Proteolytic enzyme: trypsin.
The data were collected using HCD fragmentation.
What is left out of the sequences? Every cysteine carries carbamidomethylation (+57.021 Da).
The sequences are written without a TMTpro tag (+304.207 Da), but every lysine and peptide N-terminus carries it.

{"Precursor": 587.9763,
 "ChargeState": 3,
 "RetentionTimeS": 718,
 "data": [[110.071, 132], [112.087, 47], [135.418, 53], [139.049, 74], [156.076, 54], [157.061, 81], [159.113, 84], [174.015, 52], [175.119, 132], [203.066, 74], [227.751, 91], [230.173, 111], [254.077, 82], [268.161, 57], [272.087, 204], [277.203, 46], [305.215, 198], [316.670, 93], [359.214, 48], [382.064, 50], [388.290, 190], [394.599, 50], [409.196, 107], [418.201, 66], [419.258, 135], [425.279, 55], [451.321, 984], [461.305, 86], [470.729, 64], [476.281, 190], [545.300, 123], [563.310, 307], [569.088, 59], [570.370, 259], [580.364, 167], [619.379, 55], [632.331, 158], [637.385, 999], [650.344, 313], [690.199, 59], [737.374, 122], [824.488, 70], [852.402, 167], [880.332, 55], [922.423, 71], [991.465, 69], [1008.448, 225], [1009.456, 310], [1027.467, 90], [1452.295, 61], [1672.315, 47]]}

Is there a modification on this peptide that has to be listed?
No, none to report.

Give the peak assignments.
y1+ 451.321
y2+ 580.364
y3+ 637.385
b1+ 419.258
b2+ 476.281
b3+ 563.310
b4+ 650.344
b5+ 737.374
b6+ 852.402
y3-H2O+ 619.379
b3-H2O+ 545.300
b4-H2O+ 632.331
b8-H2O+ 1008.448
SD internal 203.066
tag ion 305.215

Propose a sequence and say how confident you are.
  NGSSSDSSVGEK - near certain, 99%

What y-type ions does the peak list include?
y1, y2 and y3.

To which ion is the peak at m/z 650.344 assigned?
m/z 650.344 is b4+: the first 4 residues (NGSS), charge 1+.